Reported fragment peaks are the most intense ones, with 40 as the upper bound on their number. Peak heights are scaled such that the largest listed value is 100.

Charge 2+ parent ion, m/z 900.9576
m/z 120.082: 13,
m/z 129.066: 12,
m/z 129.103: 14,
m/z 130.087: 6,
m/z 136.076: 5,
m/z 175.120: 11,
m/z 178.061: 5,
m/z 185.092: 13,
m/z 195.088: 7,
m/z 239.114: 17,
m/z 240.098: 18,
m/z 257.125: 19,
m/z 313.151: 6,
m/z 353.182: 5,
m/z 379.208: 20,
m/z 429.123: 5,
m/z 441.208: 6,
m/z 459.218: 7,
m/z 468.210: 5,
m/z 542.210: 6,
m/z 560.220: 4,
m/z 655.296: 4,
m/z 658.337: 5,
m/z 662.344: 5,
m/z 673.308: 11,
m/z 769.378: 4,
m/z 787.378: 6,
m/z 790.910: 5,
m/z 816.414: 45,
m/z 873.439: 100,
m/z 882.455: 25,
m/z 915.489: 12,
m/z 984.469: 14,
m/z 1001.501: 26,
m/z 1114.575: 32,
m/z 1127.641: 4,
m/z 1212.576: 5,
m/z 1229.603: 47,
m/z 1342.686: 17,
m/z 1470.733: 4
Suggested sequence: TTQQIDLQGPGPWGFR (very high, 99%)
Formula: C81H121N23O24 | Intensity explained: 69% | From protein: PDZ and LIM domain protein 1 (PDLIM1, O00151) | Position in protein: 2-17 | Species: Homo sapiens | Order not fixed by the main ion series: T1-Q3, P10-G11, P12-W13, G14-F15
Fragment matches:
- immonium F, 120.08
- y_1, 175.12
- b_2-H2O, 185.09
- internal QQ, 257.13
- b_3-H2O, 313.15
- y_3, 379.21
- b_4-H2O, 441.21
- b_4, 459.22
- y_5, 662.34
- y_14-H2O++, 790.91
- y_7, 816.41
- y_8, 873.44
- y_9-NH3, 984.47
- y_9, 1001.50
- y_10, 1114.58
- y_11-NH3, 1212.58
- y_11, 1229.60
- y_12, 1342.69
- y_13, 1470.73

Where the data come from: Organism: Homo sapiens. The sample was digested using trypsin. The data were collected using HCD fragmentation.